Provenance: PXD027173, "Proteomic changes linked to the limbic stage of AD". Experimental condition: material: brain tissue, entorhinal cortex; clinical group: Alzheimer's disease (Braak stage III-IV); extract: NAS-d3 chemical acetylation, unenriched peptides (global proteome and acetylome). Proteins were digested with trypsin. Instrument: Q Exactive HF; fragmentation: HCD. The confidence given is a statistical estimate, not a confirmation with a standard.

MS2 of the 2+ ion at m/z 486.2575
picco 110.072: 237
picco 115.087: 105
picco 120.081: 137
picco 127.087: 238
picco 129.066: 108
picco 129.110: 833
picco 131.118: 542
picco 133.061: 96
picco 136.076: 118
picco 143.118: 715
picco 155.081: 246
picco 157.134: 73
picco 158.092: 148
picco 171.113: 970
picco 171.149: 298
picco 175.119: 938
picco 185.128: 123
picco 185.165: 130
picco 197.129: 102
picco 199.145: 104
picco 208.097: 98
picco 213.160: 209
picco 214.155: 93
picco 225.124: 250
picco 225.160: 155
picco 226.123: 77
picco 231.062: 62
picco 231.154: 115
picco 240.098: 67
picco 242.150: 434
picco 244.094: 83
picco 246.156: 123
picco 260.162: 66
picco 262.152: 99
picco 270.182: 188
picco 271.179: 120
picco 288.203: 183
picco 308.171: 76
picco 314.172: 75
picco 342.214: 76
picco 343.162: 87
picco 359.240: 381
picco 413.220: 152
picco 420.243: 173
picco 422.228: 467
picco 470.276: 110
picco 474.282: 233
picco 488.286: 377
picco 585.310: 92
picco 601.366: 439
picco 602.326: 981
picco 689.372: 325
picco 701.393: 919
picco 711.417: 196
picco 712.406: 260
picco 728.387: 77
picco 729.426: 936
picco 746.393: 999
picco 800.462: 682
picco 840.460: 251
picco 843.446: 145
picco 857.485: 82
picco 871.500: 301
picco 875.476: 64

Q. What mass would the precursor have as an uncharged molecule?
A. Neutral mass: 970.500 Da; formula: (m/z − 1.00728) × 2.

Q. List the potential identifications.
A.
  AGPGSQWLR (firm, 99%)

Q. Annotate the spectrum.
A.
  129.066 b2
  158.092 y1-NH3
  175.119 y1
  271.179 y2-NH3
  288.203 y2
  413.220 y7-H2O^2
  422.228 y7^2
  474.282 y3
  585.310 y4-NH3
  689.372 y5
  728.387 y6-H2O
  746.393 y6
  843.446 y7

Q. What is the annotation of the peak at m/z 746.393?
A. Peak m/z 746.393 -> y6: the last 6 residues (GSQWLR), charge 1+.

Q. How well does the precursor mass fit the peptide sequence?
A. The theoretical value, m/z 486.2565, yields a relative error of +2.0 ppm.

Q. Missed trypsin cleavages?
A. Zero missed sites.